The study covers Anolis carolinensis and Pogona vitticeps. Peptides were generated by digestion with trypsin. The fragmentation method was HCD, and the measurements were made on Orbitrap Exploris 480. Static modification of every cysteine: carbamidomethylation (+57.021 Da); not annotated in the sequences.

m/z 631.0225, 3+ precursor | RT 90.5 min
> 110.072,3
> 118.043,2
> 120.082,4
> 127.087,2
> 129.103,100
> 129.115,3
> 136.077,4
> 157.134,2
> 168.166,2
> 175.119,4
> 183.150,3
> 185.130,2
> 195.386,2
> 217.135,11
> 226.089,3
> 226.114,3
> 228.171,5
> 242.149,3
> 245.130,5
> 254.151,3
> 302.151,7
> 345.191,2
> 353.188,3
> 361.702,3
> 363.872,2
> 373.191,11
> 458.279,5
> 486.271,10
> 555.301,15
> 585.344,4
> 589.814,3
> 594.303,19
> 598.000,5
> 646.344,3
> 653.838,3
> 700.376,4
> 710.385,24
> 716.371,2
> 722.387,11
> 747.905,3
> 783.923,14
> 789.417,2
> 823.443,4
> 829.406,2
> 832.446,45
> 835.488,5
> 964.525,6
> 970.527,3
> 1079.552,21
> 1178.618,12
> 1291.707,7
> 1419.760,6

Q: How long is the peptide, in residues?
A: The peptide has 17 residues.

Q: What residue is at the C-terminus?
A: R (arginine).

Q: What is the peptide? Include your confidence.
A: VKPFGALVDEIKGFTNR
P(correct): 0.99

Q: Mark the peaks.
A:
175.119 → y1
594.303 → y5
361.702 → y6^2+
835.488 → y7
964.525 → y8
1079.552 → y9
1178.618 → y10
589.814 → y10^2+
1291.707 → y11
1419.760 → y13
710.385 → y13^2+
783.923 → y14^2+
832.446 → y15^2+
555.301 → y15^3+
598.000 → y16^3+
228.171 → b2
353.188 → y6-NH3^2+
823.443 → y15-H2O^2+
157.134 → int. AL-CO
185.130 → int. AL
217.135 → int. PF-CO
242.149 → int. GAL
245.130 → int. PF
302.151 → int. PFG
373.191 → int. PFGA
486.271 → int. PFGAL
585.344 → int. PFGALV
120.082 → imm(F)
129.115 → imm(R)